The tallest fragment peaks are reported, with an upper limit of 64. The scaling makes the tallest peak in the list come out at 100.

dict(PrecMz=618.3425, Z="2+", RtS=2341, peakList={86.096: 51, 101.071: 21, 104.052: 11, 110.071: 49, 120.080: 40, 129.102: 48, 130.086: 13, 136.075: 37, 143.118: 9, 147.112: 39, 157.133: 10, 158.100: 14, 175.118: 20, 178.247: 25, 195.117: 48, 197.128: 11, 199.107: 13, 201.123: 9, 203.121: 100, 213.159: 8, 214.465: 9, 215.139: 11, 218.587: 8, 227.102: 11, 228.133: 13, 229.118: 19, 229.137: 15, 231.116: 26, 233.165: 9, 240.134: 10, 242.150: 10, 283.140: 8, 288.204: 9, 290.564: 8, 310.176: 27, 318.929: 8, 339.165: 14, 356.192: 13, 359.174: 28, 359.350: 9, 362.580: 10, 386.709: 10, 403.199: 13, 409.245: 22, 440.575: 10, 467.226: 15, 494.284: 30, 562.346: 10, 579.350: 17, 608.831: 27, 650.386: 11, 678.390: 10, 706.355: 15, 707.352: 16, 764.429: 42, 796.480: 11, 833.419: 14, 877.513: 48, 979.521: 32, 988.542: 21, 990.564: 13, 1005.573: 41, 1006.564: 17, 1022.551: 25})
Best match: MVQLNAGIVYK [99%]
Modified residues: none; Molecular formula: C56H94N14O15S; Theoretical neutral mass: 1234.6744 Da; Precursor mass error: -3.2 ppm; Peptide ends: one end was not made by the enzyme; Order not shown by the fragments: M1-V2, G7-I8
Interpreted peaks: y1 = 147.112; y2 = 310.176; y3 = 409.245; y5 = 579.350; y6 = 650.386; y7 = 764.429; y8 = 877.513; y9 = 1005.573; b2 = 231.116; b3 = 359.174; y1-H2O = 129.102; y1-NH3 = 130.086; y9-NH3 = 988.542; a2 = 203.121; int(IV) = 213.159; int(VQ) = 228.133; int(QL) = 242.150; int(QLN) = 356.192; immonium L/I = 86.096; immonium Q = 101.071; immonium M = 104.052; immonium Y = 136.075

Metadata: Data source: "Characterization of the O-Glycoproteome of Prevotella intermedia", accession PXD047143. Derived from Prevotella intermedia ATCC 25611 = DSM 20706. Digestion was done with trypsin. The mass spectrometer was Orbitrap Fusion Lumos.